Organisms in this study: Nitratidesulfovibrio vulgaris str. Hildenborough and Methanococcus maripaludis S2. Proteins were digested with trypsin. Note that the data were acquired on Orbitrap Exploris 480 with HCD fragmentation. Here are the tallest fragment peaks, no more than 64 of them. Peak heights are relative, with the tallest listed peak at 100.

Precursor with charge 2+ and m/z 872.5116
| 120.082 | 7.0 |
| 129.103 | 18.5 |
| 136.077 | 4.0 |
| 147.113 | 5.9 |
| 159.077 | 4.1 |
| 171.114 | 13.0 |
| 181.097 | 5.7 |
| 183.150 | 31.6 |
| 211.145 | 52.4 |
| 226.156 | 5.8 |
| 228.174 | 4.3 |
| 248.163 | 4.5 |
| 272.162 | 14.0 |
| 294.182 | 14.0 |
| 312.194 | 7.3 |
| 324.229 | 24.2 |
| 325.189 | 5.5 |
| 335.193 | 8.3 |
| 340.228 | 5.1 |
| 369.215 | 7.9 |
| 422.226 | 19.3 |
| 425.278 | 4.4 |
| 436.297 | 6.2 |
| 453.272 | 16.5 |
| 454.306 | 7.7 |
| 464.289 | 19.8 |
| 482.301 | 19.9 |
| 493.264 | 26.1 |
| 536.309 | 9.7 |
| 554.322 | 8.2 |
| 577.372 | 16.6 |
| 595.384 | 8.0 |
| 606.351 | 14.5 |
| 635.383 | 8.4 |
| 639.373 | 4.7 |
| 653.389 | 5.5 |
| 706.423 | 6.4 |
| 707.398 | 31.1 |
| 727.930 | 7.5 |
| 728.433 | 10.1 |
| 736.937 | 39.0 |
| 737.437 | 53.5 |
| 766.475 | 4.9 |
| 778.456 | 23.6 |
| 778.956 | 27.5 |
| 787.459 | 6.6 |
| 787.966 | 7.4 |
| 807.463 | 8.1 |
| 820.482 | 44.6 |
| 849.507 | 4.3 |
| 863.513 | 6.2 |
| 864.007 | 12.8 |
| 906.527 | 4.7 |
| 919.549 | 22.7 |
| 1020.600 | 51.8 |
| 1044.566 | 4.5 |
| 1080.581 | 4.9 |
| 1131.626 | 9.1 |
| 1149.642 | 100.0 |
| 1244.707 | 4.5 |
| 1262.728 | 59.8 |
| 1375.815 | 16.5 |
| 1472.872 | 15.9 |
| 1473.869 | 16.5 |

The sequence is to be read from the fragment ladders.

In neutral form, the 2+ precursor at m/z 872.5116 has a mass of 1743.009 Da.

Beginning at water plus a proton (19.018), read the y ions from the C-terminus:
y1 147.113: +128.095 = K
y2 248.163: +101.050 = T
y3 335.193: +87.030 = S
y4 422.226: +87.033 = S
y5 493.264: +71.038 = A
y6 606.351: +113.087 = L/I
y7 707.398: +101.047 = T
y8 820.482: +113.084 = L/I
y9 919.549: +99.067 = V
y10 1020.600: +101.051 = T
y11 1149.642: +129.042 = E
y12 1262.728: +113.086 = L/I
y13 1375.815: +113.087 = L/I
y14 1472.872: +97.057 = P
Interval from the last y ion to the full peptide (MH+): 271.14 = tentatively D + R, order unknown

b ions in order from the N-terminus, measured from a proton (1.007):
b2 171.114: +170.107 = tentatively A + V, or G + L/I, order unknown
b3 272.162: +101.048 = T
b4 369.215: +97.053 = P
b5 482.301: +113.086 = L/I
b6 595.384: +113.083 = L/I

The steps fix [170.107]TPLLETVLTLASSTK, where a mass stands for residues that they leave open. Leu and Ile weigh the same, so both are written L.

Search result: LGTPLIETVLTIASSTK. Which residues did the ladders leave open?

LG accounts for the 170.107 gap (calc. 170.106).
The peptide's calculated mass is 1743.003 Da.

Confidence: very strong, 99%
Assignments:
- 129.103: y1-18
- 147.113: y1
- 159.077: internal GT
- 171.114: b2
- 183.150: internal PL-28
- 211.145: internal PL
- 248.163: y2
- 272.162: b3
- 294.182: internal TPL-18
- 312.194: internal TPL
- 324.229: internal PLI
- 335.193: y3
- 369.215: b4
- 422.226: y4
- 425.278: internal TPLI
- 453.272: internal PLIE
- 454.306: a5
- 464.289: b5-18
- 482.301: b5
- 493.264: y5
- 554.322: internal PLIET
- 577.372: b6-18
- 595.384: b6
- 606.351: y6
- 653.389: internal PLIETV
- 706.423: b7-18
- 707.398: y7
- 727.930: y14-18(2+)
- 728.433: y14-18(2+) 13C
- 736.937: y14(2+)
- 737.437: y14(2+) 13C
- 778.456: y15-18(2+)
- 778.956: y15-18(2+) 13C
- 787.459: y15(2+)
- 787.966: y15(2+) 13C
- 807.463: b8-18
- 820.482: y8
- 863.513: precursor-18(2+)
- 864.007: precursor-17(2+)
- 906.527: b9-18
- 919.549: y9
- 1020.600: y10
- 1131.626: y11-18
- 1149.642: y11
- 1244.707: y12-18
- 1262.728: y12
- 1375.815: y13
- 1472.872: y14
- 1473.869: y14 13C